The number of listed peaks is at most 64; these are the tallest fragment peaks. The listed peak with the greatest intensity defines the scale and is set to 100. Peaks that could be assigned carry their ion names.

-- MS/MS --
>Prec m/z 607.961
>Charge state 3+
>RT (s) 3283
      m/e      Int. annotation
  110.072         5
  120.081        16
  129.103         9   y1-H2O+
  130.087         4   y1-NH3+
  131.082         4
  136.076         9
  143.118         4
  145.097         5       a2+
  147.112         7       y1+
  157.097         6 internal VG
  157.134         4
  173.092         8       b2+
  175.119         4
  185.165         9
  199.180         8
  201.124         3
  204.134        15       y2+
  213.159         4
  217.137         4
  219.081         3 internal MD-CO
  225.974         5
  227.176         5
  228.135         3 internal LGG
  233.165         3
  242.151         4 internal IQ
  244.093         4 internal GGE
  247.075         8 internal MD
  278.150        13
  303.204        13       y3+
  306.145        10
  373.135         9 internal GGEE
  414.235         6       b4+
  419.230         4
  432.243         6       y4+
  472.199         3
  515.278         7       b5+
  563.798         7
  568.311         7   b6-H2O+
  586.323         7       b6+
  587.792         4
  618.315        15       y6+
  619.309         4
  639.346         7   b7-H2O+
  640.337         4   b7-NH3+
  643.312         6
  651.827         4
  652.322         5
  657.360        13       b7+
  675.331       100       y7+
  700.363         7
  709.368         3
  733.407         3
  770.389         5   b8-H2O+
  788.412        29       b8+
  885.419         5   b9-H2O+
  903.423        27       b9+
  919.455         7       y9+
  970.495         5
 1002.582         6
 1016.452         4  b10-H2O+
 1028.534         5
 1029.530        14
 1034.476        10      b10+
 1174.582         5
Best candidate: TAIQTAAMDMLGGEEVGK
Confidence in the match: 99%
Modifications: none; Monoisotopic mass: 1820.8648 Da; Explained intensity: 65%; Bond coverage: 14 of 17; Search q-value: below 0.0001

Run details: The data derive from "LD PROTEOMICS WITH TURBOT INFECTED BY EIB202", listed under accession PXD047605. Sampled organism(s): Scophthalmus maximus. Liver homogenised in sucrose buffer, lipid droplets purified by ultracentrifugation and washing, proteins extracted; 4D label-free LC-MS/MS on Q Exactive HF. Digest: trypsin. Instrument = Q Exactive HF; fragmentation = HCD.